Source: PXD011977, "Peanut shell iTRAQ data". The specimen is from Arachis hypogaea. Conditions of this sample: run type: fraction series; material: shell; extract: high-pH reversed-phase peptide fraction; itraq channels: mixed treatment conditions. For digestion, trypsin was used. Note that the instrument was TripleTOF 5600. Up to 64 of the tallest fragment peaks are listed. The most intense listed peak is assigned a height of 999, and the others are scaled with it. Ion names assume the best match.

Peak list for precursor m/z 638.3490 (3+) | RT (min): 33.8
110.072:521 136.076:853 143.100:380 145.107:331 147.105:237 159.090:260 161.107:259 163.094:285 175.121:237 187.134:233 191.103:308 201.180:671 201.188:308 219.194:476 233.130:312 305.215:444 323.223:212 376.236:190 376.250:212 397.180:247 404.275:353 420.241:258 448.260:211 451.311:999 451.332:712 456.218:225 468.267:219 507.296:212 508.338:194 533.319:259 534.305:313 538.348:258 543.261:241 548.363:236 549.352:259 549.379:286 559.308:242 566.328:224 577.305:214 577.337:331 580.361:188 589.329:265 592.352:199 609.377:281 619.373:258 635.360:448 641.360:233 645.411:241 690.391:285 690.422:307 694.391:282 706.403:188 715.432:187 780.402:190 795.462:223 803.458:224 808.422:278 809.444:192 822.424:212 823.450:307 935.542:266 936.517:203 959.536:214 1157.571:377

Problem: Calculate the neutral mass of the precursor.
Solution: (m/z − 1.00728) × 3 = 1912.025 Da.

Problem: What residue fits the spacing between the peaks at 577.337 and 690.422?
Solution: For a gap of 113.085, the match is leucine or isoleucine (L/I), with residue mass 113.084.

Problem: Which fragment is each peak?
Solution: y1 (451.311), y2 (580.361), y3 (694.391), y4 (823.450), y5 (936.517), b1 (376.250), b3 (577.337), b4 (690.422), b3-H2O (559.308), b7-H2O (959.536), a3 (549.352), tag ion (305.215)

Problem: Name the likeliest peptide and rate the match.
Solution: [+304.2054]-ANSIISSLENEK[+304.2054], very strong

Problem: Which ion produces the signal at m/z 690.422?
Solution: The peak at m/z 690.422 is b4: the first 4 residues (ANSI), charge 1+.